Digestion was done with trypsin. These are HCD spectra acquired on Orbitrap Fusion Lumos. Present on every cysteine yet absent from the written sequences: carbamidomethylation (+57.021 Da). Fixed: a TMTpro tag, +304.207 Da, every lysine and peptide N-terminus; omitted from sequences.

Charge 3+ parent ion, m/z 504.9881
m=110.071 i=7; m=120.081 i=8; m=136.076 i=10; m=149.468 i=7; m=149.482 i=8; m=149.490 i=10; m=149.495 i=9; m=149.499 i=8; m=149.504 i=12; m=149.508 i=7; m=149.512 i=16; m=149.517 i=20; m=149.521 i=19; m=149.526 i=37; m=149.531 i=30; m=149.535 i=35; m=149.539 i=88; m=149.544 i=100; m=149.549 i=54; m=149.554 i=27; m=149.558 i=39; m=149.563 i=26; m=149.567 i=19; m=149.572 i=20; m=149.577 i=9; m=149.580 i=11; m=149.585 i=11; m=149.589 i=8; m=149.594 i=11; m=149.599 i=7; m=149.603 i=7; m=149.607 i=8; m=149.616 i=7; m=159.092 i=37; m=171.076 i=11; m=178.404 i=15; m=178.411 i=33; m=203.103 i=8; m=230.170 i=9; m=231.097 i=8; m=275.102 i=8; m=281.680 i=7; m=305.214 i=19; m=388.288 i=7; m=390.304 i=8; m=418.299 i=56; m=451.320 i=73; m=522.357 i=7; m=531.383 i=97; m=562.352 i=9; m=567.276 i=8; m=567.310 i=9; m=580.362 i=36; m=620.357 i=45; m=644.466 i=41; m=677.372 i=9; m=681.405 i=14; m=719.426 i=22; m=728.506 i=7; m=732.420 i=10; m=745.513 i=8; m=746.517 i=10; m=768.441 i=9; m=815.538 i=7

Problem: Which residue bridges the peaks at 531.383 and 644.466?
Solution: Peak-to-peak difference 113.083; matches leucine or isoleucine (L/I), residue mass 113.084.

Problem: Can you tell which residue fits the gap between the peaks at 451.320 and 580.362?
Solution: The residue matching the gap of 129.042 is glutamate (E), residue mass 129.043.

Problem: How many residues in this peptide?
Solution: 8 amino acid residues.

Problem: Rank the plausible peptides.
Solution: {"LLLTSTEK": 0.99}

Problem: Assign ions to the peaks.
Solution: 531.38 = b2 | 451.32 = y1 | 418.30 = b1 | 644.47 = b3 | 580.36 = y2 | 305.21 = whole tag | 681.41 = y3 | 768.44 = y4 | 562.35 = y2-H2O | 390.30 = a1 | 745.51 = b4 | 281.68 = y2-H2O 2+

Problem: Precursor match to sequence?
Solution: Referenced to the computed m/z of 504.9879, the error is +0.3 ppm.

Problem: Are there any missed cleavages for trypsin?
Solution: Missed sites: 0.